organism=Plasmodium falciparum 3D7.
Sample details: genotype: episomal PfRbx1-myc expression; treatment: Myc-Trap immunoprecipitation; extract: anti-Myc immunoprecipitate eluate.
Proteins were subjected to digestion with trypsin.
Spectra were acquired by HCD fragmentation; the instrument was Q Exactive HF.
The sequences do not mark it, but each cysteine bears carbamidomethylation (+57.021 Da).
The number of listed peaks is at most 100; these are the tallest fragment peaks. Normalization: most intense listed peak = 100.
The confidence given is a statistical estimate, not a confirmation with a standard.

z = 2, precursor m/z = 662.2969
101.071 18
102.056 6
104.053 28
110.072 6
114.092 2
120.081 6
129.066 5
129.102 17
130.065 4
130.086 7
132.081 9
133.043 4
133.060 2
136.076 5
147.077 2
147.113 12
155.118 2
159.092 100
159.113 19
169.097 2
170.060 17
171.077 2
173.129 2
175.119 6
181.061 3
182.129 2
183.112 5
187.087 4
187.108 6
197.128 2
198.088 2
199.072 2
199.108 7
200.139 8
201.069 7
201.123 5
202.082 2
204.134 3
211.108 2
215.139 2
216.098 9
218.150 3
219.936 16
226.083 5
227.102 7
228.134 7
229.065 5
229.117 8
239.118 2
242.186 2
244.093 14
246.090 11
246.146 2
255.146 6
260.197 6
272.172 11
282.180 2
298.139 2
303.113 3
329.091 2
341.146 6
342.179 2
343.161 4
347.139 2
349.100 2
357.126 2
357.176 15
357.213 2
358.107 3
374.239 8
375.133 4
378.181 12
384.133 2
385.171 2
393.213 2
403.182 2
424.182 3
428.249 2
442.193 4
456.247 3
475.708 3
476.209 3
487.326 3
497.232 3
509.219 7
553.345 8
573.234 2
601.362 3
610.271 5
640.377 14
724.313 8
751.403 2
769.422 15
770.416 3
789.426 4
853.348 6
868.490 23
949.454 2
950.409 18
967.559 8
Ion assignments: y1 +K 147.11; y2 +L 260.20; y3 +N 374.24; y4 +I 487.33; y5 +N 601.36; y7 +GM 789.43; y8 +C 949.45; b2 +MN 246.09; b3 +E 375.13; y1-H2O 129.10; y1-NH3 130.09; y2-H2O 242.19; y3-NH3 357.21; b2-NH3 229.07; b3-H2O 357.13; b3-NH3 358.11; a3 347.14; imm E 102.06; imm M 104.05; imm C(cam) 133.04
What it could be:
1) MNECGMNINLK - 0.90
Formula: C52H90N16O18S3; Calculated mass: 1322.5781 Da; Explained intensity: 19%; Bonds covered: 8 of 10; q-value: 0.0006; From protein: ATP-dependent RNA helicase, putative (PF3D7_0602100, C6KSM1)